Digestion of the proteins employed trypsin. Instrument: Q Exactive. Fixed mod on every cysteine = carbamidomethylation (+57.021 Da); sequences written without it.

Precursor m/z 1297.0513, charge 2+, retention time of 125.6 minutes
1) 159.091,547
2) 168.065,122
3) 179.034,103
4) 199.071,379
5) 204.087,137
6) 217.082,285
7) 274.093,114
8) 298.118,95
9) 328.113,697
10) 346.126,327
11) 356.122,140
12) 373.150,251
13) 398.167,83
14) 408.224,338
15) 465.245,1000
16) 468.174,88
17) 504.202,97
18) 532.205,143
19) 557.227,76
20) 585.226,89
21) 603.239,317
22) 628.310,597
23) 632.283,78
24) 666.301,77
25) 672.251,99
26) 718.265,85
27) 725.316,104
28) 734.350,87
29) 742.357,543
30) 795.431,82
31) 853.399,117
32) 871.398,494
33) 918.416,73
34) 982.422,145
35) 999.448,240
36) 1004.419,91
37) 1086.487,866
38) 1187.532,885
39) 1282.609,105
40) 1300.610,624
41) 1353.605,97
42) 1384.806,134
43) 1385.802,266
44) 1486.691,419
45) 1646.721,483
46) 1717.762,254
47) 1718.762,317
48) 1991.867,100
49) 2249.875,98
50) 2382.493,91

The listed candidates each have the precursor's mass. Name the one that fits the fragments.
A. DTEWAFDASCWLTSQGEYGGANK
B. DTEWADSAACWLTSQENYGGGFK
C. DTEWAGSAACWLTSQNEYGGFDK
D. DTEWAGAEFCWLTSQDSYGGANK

B, DTEWADSAACWLTSQENYGGGFK.

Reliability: 0.99
Ions assigned: 159.091 is immonium W; 199.071 is b2-H2O+; 217.082 is b2+; 328.113 is b3-H2O+; 346.126 is b3+; 373.150 is internal WAD; 408.224 is y4+; 465.245 is y5+; 532.205 is b4+; 585.226 is b5-H2O+; 603.239 is b5+; 628.310 is y6+; 718.265 is b6+; 725.316 is y7-NH3+; 742.357 is y7+; 853.399 is y8-H2O+; 871.398 is y8+; 982.422 is y9-NH3+; 999.448 is y9+; 1086.487 is y10+; 1187.532 is y11+; 1282.609 is y12-H2O+; 1300.610 is y12+; 1486.691 is y13+; 1646.721 is y14+; 1717.762 is y15+; 1718.762 is y15+ isotope